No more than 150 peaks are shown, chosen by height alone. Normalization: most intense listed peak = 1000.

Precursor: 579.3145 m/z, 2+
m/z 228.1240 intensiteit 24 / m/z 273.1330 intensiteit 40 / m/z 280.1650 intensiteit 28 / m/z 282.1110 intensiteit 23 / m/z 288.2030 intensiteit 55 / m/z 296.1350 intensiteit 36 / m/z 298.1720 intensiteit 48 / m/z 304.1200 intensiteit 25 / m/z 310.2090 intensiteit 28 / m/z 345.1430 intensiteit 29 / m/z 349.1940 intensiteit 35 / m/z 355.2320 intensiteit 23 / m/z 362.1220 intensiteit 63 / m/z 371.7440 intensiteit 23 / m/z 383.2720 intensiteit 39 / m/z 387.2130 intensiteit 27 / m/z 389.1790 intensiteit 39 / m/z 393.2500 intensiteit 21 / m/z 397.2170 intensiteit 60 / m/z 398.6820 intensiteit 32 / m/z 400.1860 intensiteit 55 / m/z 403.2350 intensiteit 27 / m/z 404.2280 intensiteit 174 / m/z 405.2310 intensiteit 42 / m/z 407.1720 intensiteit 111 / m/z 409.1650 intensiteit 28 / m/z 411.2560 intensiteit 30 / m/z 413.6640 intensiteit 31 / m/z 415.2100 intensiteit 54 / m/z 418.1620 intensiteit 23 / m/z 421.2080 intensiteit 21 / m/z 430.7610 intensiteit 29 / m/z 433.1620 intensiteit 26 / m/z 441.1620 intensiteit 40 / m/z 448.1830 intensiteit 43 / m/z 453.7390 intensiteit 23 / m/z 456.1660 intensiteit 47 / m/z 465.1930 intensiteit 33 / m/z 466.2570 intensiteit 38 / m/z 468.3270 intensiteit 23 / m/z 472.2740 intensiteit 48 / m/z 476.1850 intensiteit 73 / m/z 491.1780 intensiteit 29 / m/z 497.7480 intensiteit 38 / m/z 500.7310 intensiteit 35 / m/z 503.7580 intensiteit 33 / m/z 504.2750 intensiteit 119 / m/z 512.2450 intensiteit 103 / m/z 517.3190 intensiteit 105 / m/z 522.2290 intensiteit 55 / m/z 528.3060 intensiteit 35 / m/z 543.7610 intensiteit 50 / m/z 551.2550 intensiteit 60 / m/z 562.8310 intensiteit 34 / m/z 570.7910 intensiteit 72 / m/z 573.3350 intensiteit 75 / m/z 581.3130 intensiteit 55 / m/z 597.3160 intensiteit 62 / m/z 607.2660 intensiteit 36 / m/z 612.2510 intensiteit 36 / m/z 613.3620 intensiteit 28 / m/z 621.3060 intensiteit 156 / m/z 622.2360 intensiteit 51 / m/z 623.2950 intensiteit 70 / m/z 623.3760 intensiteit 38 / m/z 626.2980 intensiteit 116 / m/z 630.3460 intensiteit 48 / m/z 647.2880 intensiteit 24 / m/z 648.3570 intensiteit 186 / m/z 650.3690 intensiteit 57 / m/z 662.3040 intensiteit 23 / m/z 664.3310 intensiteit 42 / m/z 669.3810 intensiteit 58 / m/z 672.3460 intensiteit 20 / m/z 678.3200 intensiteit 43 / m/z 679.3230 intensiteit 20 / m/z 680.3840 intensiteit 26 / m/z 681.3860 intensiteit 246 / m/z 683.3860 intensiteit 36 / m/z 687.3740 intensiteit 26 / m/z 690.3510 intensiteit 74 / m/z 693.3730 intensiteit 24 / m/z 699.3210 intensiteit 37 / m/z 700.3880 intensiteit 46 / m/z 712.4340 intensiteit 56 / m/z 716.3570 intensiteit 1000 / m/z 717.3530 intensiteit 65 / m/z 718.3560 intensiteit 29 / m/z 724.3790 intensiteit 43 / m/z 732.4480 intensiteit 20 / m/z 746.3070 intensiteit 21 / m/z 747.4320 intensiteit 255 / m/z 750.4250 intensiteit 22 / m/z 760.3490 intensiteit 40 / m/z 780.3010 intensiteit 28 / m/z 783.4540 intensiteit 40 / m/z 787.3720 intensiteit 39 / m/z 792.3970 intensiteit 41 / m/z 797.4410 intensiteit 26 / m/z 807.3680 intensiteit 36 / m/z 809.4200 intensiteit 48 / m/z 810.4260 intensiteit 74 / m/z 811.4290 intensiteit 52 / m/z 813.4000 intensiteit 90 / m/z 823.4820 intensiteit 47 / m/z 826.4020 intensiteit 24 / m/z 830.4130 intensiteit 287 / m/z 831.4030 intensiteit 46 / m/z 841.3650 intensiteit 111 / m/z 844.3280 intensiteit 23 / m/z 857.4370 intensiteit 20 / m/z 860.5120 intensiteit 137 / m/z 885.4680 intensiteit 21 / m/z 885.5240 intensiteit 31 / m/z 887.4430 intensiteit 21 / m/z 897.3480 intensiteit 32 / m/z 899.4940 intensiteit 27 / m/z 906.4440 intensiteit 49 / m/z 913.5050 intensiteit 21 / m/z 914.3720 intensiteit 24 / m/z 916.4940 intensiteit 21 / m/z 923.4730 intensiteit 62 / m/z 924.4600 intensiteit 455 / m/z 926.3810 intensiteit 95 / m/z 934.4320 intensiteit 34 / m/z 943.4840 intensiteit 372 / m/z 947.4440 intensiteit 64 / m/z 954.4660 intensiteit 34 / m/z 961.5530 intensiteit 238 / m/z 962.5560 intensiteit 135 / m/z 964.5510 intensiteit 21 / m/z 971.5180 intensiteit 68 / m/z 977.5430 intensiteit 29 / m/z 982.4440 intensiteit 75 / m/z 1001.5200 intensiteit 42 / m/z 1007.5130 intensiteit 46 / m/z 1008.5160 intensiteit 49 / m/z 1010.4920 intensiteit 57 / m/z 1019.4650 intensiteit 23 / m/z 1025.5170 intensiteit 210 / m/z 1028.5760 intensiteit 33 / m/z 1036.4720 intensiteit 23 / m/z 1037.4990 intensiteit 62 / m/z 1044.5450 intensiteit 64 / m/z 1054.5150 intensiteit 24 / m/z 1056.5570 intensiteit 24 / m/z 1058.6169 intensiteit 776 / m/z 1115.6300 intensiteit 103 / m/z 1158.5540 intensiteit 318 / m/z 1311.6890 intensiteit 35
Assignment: ITLNPDTDLR
Chance of being right: 99%
Theoretical neutral mass: 1156.6088 Da
Precursor error: +4.9 ppm
Matched intensity: 19%
Backbone bonds with an ion: 7 of 9
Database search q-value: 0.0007
Protein: Histidine kinase-, DNA gyrase B-, and HSP90-like ATPase (Fjoh_3010, A5FFI5)
Order not shown by the fragments: P5-D6, L9-R10
Fragment assignments: 288.2030 (y2); 403.2350 (y3); 504.2750 (y4); 716.3570 (y6); 830.4130 (y7); 943.4840 (y8); 1044.5450 (y9); 699.3210 (y6-NH3); 310.2090 (b3-H2O); 570.7910 (p-NH3++)

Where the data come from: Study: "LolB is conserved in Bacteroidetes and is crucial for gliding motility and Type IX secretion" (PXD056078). Source organism: Flavobacterium johnsoniae. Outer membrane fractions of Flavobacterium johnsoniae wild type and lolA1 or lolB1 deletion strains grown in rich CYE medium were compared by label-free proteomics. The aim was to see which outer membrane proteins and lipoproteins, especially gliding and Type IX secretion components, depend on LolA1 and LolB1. Digested with trypsin. Measured on timsTOF Pro.